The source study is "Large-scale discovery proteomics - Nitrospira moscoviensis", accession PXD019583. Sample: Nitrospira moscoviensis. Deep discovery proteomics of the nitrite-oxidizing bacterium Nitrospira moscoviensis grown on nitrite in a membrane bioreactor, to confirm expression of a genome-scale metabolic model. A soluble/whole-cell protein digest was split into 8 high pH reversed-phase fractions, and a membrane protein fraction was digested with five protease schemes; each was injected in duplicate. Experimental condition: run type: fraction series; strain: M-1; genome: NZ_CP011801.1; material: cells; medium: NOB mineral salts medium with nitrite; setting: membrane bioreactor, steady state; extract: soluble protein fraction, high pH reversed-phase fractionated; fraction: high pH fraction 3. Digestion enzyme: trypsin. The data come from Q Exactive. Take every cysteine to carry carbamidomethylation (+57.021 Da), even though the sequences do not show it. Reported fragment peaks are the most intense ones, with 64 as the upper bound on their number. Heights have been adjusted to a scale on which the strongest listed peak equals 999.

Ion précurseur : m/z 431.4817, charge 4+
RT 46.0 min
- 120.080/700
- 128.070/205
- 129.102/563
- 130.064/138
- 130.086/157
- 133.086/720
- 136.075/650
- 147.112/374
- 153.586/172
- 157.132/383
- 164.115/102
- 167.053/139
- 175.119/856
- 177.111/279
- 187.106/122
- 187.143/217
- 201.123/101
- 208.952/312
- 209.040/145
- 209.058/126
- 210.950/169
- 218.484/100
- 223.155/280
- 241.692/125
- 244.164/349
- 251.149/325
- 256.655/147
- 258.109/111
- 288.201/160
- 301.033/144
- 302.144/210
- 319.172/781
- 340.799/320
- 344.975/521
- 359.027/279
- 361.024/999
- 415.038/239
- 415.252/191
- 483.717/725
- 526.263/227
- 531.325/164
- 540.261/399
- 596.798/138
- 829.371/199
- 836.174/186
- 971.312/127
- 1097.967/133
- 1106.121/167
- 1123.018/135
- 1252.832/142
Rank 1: HIEAERDDLLVIGSR (0.90)
Mods: none; Theoretical neutral mass: 1721.9060 Da; Backbone bonds with an ion: 6 of 14; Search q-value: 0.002; Protein's organism: Nitrospira moscoviensis; Observed mass: 1721.898 Da; Stretches of unproven order: H1-I2, E3-D8, V11-I12, G13-S14
Peaks accounted for:
m/z 175.119: y1
m/z 319.172: y3
m/z 483.717: b8(2+)
m/z 540.261: b9(2+)
m/z 251.149: b2
m/z 223.155: a2
m/z 302.144: y3-17
m/z 531.325: y5
m/z 596.798: b10(2+)